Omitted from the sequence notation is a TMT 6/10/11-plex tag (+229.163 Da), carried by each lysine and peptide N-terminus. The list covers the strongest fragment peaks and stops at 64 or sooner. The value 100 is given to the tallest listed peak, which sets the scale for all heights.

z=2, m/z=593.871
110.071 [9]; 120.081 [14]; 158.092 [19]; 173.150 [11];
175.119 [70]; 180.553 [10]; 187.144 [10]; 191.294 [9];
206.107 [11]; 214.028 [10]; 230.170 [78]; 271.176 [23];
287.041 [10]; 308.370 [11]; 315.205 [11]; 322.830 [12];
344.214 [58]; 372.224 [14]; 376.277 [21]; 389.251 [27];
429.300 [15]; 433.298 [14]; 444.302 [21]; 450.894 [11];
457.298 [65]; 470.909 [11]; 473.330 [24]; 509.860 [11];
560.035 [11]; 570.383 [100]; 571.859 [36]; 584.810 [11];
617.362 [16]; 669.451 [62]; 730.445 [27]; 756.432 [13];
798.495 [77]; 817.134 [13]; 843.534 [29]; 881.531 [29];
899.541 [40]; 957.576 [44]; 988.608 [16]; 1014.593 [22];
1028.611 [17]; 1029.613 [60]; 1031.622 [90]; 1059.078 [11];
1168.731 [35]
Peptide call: NLLVETIR
Probability correct: 99%
Lower-ranked matches: none close
Modified residues: only the fixed ones; Molecular formula: C50[13C]4H96N13[15N]O15; Explained intensity: 55%; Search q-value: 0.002; Source protein: C-type lectin domain containing 16A (CLEC16A, A0A8C0N8Q2); Residues: 45-52; Observed mass: 1185.727 Da; Order taken from the database: none
Assignments: 158.092 -> y1-NH3 | 175.119 -> y1 | 230.170 -> tag ion | 271.176 -> y2-NH3 | 344.214 -> b1 | 372.224 -> y3-NH3 | 389.251 -> y3 | 429.300 -> a2 | 457.298 -> b2 | 570.383 -> b3 | 617.362 -> y5 | 669.451 -> b4 | 730.445 -> y6 | 798.495 -> b5 | 843.534 -> y7 | 881.531 -> b6-H2O | 899.541 -> b6

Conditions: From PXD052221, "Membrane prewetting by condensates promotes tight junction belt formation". The specimen is from Canis lupus familiaris. Recorded for this sample: strain: MDCK-II. Proteins were digested with trypsin. Source instrument: Orbitrap Fusion Lumos.